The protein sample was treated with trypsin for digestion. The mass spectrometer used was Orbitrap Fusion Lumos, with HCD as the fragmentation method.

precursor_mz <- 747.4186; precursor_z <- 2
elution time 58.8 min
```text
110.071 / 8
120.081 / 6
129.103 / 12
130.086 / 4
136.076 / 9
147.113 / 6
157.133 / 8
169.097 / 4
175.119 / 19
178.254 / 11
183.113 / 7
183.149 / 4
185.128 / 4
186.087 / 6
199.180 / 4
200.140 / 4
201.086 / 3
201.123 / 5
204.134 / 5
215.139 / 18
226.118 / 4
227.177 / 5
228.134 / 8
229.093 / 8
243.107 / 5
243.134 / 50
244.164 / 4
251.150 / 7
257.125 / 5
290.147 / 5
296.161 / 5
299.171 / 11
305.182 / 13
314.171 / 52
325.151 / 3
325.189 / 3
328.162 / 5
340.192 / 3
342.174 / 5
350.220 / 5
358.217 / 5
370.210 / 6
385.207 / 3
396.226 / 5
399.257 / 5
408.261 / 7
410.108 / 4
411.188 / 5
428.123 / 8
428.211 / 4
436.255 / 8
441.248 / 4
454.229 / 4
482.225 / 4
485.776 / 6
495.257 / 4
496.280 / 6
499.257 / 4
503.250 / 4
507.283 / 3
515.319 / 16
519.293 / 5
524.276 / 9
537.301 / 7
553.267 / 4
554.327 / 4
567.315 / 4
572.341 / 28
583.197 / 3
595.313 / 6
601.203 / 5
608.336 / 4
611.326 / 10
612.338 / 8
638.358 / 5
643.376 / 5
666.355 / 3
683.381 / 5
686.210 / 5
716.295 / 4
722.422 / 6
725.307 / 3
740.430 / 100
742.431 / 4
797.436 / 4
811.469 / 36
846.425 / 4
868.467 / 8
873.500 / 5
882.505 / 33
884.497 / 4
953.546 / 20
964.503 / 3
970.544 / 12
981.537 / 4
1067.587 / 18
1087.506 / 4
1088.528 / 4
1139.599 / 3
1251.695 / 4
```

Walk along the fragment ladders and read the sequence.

The precursor appears at m/z 747.4186 with charge 2+; its neutral mass is 1492.823 Da.

Reading the y ions from the C-terminus, with water plus a proton (19.018) as the start:
y1 147.113: +128.095 = K
y2 204.134: +57.021 = G
y3 305.182: +101.048 = T
y5 515.319: +210.137 = possibly L/I + P (order not shown)
y6 572.341: +57.022 = G
y7 643.376: +71.035 = A
y8 740.430: +97.054 = P
y9 811.469: +71.039 = A
y10 882.505: +71.036 = A
y11 953.546: +71.041 = A
y12 1067.587: +114.041 = N
Difference between MH+ and the last y ion: 426.24 = a gap (residues unknown)

Starting from a proton (1.007), the b series reads from the N-terminus:
b2 243.134: +242.127 = possibly E + L/I, or K + N (order not shown)
b3 314.171: +71.037 = A
b? 612.338: +298.167 = a gap (residues unknown)

Joining the ladders at b 314.171 and y 1067.587: 113.08 = L/I

Partial sequence: <gap 242.127>ALNAAAPAG<gap 210.137>TGK. I and L are not distinguished.

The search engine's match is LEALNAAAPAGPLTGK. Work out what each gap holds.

242.127 Da is LE, whose residues add up to 242.127.
210.137 Da is PL, whose residues add up to 210.137.
Its calculated mass is 1492.825 Da, and the precursor gives 1492.823.

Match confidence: 99%
Peaks accounted for: 740.430 y8 | 314.171 b3 | 243.134 b2 | 811.469 y9 | 882.505 y10 | 572.341 y6 | 953.546 y11 | 1067.587 y12 | 215.139 a2 | 515.319 y5 | 305.182 y3 | 129.103 y1-H2O | 299.171 int ALN | 524.276 b5-NH3 | 157.133 int AL-CO | 436.255 int PAGPL | 228.134 int LN | 612.338 b6 | 537.301 int PAGPLT | 147.113 y1 | 722.422 y8-H2O | 370.210 int ALNA | 595.313 b6-NH3 | 186.087 int NA | 257.125 int NAA | 204.134 y2 | 328.162 int NAAA | 643.376 y7 | 296.161 b3-H2O | 226.118 int PAG | 185.128 int AL | 200.140 int LN-CO | 554.327 y6-H2O | 169.097 int AP | 130.086 y1-NH3 | 201.086 int EA